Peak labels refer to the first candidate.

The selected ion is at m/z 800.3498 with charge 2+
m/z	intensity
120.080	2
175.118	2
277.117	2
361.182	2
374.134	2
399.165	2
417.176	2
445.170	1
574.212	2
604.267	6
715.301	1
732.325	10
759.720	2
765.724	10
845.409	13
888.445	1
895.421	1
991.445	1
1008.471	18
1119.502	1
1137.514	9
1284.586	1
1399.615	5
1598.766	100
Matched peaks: 175.118 is y1 +R, 361.182 is y3 +GE, 604.267 is y5 +NE, 732.325 is y6 +Q, 845.409 is y7 +L, 1008.471 is y8 +Y, 1137.514 is y9 +E, 1284.586 is y10 +F, 1399.615 is y11 +S(fo), 715.301 is y6-17, 991.445 is y8-17, 1119.502 is y9-18, 445.170 is b4-18, 574.212 is b5-18, 120.080 is F immonium
Proposed peptides:
1. EAS(fo)FEYLQNEGER: 90%
Elemental formula: C68H98N18O27
Calculated monoisotopic mass: 1598.6849 Da
Precursor mass error: +0.1 ppm
Explained intensity: 38%
Cleavages seen: 9 of 12
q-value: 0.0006
Observed mass: 1598.685 Da

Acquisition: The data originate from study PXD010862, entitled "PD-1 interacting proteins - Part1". The sample under study is from Mus musculus. Short-term expanded CD4+ T cells were lysed in n-dodecyl-β-maltoside buffer. Affinity purification was on Strep-Tactin beads with D-biotin elution, then tryptic digestion. Analysis was on an Orbitrap Fusion Lumos using DDA HCD for the spectral library and SWATH-MS for quantification. Protease: trypsin. MS instrument: Orbitrap Fusion Lumos. Fragment m/z values are singly charged equivalents where a charge could be assigned, and as recorded otherwise.